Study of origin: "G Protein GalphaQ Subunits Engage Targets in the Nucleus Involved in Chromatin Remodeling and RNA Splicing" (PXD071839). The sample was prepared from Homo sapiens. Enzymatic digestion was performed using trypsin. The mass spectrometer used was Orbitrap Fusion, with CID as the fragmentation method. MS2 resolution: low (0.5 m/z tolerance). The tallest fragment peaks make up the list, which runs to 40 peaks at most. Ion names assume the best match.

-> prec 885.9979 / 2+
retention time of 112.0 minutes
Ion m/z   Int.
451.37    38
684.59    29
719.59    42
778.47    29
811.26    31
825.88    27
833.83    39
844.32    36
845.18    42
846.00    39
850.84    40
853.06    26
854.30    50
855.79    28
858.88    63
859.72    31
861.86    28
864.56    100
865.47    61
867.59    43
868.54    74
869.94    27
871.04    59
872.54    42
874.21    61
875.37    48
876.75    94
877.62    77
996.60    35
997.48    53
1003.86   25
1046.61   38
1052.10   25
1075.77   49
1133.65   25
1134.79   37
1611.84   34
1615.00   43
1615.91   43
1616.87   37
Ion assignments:
451.37: y1+
778.47: b5+
876.75: prec-H2O++
Ranked matches: {"[+304.2071]-EGSSLDSPRSK[+304.2071]": "30%", "[+304.2071]-EAC[+57.0215]IVNLESK[+304.2071]": "25%", "[+304.2071]-ESSSSRSPTPK[+304.2071]": "5%"}
Neutral mass: 1769.981 Da